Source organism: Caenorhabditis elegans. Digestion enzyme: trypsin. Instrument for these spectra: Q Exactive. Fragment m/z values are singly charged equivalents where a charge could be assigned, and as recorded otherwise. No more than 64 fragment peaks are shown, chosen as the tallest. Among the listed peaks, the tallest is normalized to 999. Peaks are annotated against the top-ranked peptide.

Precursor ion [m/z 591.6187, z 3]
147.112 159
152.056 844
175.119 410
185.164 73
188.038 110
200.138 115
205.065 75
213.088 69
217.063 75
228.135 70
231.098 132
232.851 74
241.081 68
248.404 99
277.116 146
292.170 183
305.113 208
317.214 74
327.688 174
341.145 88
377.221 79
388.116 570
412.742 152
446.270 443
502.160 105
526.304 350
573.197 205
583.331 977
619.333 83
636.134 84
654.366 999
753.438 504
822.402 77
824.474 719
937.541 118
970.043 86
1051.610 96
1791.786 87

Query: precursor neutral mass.
1771.834 Da; that is (m/z − 1.00728) times 3.

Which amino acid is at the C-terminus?
Residue: arginine (R).

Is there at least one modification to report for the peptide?
Yes - oxidation on M3.

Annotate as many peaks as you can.
654.37 → y6
583.33 → y5
824.47 → y8
388.12 → b3-H2O
753.44 → y7
446.27 → y4
175.12 → y1
526.30 → y10^2
573.20 → b5-H2O
292.17 → y5^2
327.69 → y6^2
412.74 → y8^2
231.10 → a2
200.14 → internal-NL-CO
502.16 → b4-H2O
1051.61 → y10
377.22 → y7^2
822.40 → y15^2
228.14 → internal-NL
241.08 → b2-H2O

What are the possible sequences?
EEM(ox)NAMNLAVAHSLAR
Match confidence: almost certain, 99%

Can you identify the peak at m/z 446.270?
For m/z 446.270, the assignment is y4: the last 4 residues (SLAR), charge 1+.

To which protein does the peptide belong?
Nop domain-containing protein (nol-58, O45012), residues 131 to 146.

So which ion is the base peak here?
m/z: 654.366 | Ion: y6 | Description: the last 6 residues (AHSLAR), charge 1+

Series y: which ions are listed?
y1, y4, y5, y6, y7, y8, y10 and y15.